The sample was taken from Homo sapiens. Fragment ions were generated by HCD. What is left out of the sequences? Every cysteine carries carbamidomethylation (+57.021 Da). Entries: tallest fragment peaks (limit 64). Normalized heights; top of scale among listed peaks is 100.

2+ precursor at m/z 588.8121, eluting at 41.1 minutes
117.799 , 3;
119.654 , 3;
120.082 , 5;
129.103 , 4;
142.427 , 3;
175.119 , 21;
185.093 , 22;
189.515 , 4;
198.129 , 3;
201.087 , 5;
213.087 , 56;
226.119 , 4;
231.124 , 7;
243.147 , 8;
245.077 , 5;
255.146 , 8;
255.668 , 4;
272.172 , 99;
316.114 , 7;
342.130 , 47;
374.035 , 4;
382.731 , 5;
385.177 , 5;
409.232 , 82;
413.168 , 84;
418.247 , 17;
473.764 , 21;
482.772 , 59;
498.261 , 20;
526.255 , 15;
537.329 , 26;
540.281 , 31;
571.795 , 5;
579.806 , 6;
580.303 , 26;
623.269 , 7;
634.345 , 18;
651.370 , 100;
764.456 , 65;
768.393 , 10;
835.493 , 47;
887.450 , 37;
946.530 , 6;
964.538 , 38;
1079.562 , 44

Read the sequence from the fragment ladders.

For the precursor at m/z 588.8121 in charge state 2+, the neutral mass is 1175.610 Da.

y fragments, read from the C-terminus, starting with one water and one proton (19.018):
y1 175.119: +156.101 = R
y2 272.172: +97.053 = P
y3 409.232: +137.060 = H
y4 537.329: +128.097 = K
y5 651.370: +114.041 = N
y6 764.456: +113.086 = L/I
y7 835.493: +71.037 = A
y8 964.538: +129.045 = E
y9 1079.562: +115.024 = D
Last y -> MH+ (whole peptide): 97.05 = P

b series, read from the N-terminus, starting from a proton (1.007):
b2 213.087: +212.080 = a gap that could be D + P
b3 342.130: +129.043 = E
b4 413.168: +71.038 = A
b5 526.255: +113.087 = L/I
b7 768.393: +242.138 = a gap that could be E + L/I, or K + N
From the last b ion up to MH+ less water: 390.21 = a gap that this step does not resolve

With a calculated mass of 1175.605 Da, PDEAINKHPR is the matched peptide. Caveat: nothing in these steps tells L from I.

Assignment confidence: high
Assigned peaks: 175.119 (y1); 185.093 (a2); 201.087 (EA internal); 213.087 (b2); 243.147 (NK internal); 245.077 (DE internal); 255.146 (y2-NH3); 272.172 (y2); 316.114 (DEA internal); 342.130 (b3); 382.731 (y6++); 409.232 (y3); 413.168 (b4); 418.247 (y7++); 473.764 (y8-H2O++); 482.772 (y8++); 498.261 (a5); 526.255 (b5); 537.329 (y4); 540.281 (y9++); 579.806 (parent-H2O++); 580.303 (parent-NH3++); 623.269 (b6-NH3); 634.345 (y5-NH3); 651.370 (y5); 764.456 (y6); 768.393 (b7); 835.493 (y7); 946.530 (y8-H2O); 964.538 (y8); 1079.562 (y9)